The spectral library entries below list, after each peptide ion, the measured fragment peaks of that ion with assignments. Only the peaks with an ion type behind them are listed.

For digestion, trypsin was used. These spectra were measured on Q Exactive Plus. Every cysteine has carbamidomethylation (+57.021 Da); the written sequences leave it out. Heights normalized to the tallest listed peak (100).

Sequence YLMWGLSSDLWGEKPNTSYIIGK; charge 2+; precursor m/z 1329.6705
    992.540:100 = y9
    277.154:91 = b2
    1306.699:75 = y12
    1894.952:61 = y17
    317.218:52 = y3
    204.134:51 = y2
    1492.774:46 = y13
    2065.075:43 = y19
    249.160:42 = a2
    1120.638:36 = y10
    1605.866:31 = y14
    408.195:30 = b3
    1807.910:30 = y16
    651.293:28 = b5
    430.303:27 = y4
    764.380:24 = b6
    1720.881:21 = y15
    318.126:20 = internal MW
    1053.469:20 = b9
    2008.043:17 = y18
    594.273:16 = b4
    1289.660:16 = y12-NH3
    676.329:16 = internal PNTSYI
    375.148:15 = internal MWG
    593.363:15 = y5
    563.245:14 = internal PNTSY
    736.382:13 = a6
    290.132:13 = internal MW-CO
    313.149:13 = internal PNT
    680.397:13 = y6
    244.108:13 = internal WG
    1166.550:11 = b10
    1352.646:10 = b11
    566.279:7 = a4
    623.296:7 = a5
    1538.697:6 = b13
    1148.557:6 = b10-H2O
    1191.582:6 = y21²⁺
    2342.136:6 = b20
    781.436:6 = y7
    851.410:6 = b7
    488.230:5 = internal LMWG
    1035.458:5 = b9-H2O
    1249.670:5 = y11
Reliability: near certain

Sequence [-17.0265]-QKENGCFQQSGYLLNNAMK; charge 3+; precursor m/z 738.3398
    690.362:100 = y6
    803.444:72 = y7
    577.275:52 = y5
    1023.520:41 = y9
    683.244:34 = b6-NH3
    966.509:32 = y8
    240.133:28 = b2
    463.233:18 = y4
    276.134:16 = internal FQ
    300.129:14 = internal NNA
    975.400:14 = b8
    847.339:14 = b7
    700.267:14 = b6
    1110.560:13 = y10
    229.093:9 = internal NN
    278.152:9 = y2
Reliability: near certain

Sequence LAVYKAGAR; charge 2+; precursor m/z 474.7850
    86.097:100 = imm. L/I
    665.372:88 = y6
    72.081:81 = imm. V
    185.128:78 = b2
    502.309:63 = y5
    374.214:52 = y4
    84.081:50 = imm. K-NH3
    764.439:47 = y7
    175.119:46 = y1
    157.133:38 = a2
    136.076:22 = imm. Y
    284.197:20 = b3
    418.243:19 = y8²⁺
    303.176:16 = y3
    382.723:16 = y7²⁺
    158.092:6 = y1-NH3
    333.187:6 = y6²⁺
    143.118:6 = internal AV-CO
    292.165:6 = internal YK
    835.473:5 = y8
    251.658:5 = y5²⁺
    171.113:5 = internal AV
Reliability: near certain

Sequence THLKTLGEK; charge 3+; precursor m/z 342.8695
    84.081:100 = imm. K-NH3
    86.097:96 = imm. L/I
    129.102:87 = y1-H2O
    74.061:67 = y1²⁺
    333.177:60 = y3
    239.114:56 = b2
    84.045:55 = imm. E-H2O
    147.113:48 = y1
    110.072:47 = imm. H
    446.261:36 = y4
    130.086:36 = y1-NH3
    547.306:27 = y5
    352.199:24 = b3
    251.151:20 = internal HL
    167.093:18 = y3²⁺
    223.155:17 = internal HL-CO
    258.145:13 = y2-H2O
    102.055:13 = imm. E
    675.401:12 = y6
    221.103:8 = b2-H2O
    242.186:6 = internal LK
    463.279:5 = y8²⁺
    211.119:5 = a2
    276.155:5 = y2
    240.650:4 = b4²⁺
    159.075:3 = internal GE-CO
    563.325:3 = b5-H2O
    187.071:3 = internal GE
    223.635:3 = y4²⁺
    101.107:3 = imm. K
Reliability: near certain